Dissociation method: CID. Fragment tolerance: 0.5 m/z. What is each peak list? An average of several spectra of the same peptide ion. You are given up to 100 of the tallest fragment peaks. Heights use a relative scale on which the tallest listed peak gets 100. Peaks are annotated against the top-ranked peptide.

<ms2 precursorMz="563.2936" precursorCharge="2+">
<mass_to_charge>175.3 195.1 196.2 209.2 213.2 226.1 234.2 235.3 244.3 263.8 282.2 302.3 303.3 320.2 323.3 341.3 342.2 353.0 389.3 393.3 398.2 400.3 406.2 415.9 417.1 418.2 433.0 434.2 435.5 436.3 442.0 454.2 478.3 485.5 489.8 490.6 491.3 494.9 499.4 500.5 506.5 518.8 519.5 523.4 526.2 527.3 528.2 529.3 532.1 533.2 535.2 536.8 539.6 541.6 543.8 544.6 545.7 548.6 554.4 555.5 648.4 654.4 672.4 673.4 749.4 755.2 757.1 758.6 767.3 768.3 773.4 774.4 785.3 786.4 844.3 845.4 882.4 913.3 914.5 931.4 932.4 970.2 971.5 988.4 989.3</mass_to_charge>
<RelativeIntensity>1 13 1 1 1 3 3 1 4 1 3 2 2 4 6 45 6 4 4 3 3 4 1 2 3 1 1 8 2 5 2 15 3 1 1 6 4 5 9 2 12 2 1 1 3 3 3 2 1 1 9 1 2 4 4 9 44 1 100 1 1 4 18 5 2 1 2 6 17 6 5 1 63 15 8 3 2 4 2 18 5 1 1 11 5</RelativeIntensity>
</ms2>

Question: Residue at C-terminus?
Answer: K (lysine).

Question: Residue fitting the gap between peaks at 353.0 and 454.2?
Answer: The observed gap, 101.2, agrees with the residue mass of threonine (T), 101.0.

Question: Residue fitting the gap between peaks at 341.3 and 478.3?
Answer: It works out to 137.0, which fits histidine (H) (residue mass 137.1).

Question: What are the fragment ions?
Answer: 195.1 b2 | 226.1 y2-H2O | 244.3 y2 | 282.2 b3 | 323.3 y3-H2O | 341.3 y3 | 353.0 b4 | 436.3 b5-H2O | 454.2 b5 | 478.3 y4 | 494.9 y10^2+ | 554.4 prec-H2O^2+ | 672.4 y6 | 673.4 y6 iso1 | 767.3 b8-H2O | 768.3 b8-H2O iso1 | 773.4 y7 | 774.4 y7 iso1 | 785.3 b8 | 786.4 b8 iso1 | 844.3 y8 | 845.4 y8 iso1 | 931.4 y9 | 932.4 y9 iso1 | 988.4 y10 | 989.3 y10 iso1

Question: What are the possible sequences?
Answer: HGSATPPHPPK
Assignment confidence: very high

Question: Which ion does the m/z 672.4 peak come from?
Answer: The identity of the m/z 672.4 peak is y6: the last 6 residues (PPHPPK), charge 1+.

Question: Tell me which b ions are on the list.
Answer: b2, b3, b4, b5 and b8.